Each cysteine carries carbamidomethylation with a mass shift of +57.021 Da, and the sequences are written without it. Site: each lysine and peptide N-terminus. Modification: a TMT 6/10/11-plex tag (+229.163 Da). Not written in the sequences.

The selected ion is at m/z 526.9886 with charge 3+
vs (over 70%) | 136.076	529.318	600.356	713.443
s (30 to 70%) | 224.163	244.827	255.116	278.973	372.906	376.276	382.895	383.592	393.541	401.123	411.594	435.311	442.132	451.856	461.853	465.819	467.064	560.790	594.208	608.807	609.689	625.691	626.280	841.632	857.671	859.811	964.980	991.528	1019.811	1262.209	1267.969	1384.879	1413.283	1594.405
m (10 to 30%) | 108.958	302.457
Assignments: [(376.276, "y1 +K"), (529.318, "b3 +ALD"), (600.356, "b4 +A"), (713.443, "b5 +L"), (991.528, "b7 +YD"), (136.076, "imm(Y)")]
Sequence: ALDALYDVIK
Confidence in the match: 0.98
Mods: only the fixed ones; Precursor error: +0.3 ppm; Backbone bonds with an ion: 5 of 9; Protein match: Eukaryotic translation initiation factor 3 subunit A (MGAL_10B047468, A0A8B6EYI6); Position in protein: 27-36

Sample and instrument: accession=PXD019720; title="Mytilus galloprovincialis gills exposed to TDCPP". The sample derives from Mytilus galloprovincialis. Recorded for this sample: run type: fraction series; material: gills; mixed conditions: control, solvent control (acetone) and TDCPP 10 µg/L at 7 and 28 days; extract: high pH reversed-phase peptide fraction; fraction: fraction 5. Protease used: trypsin. The data come from LTQ Orbitrap Elite.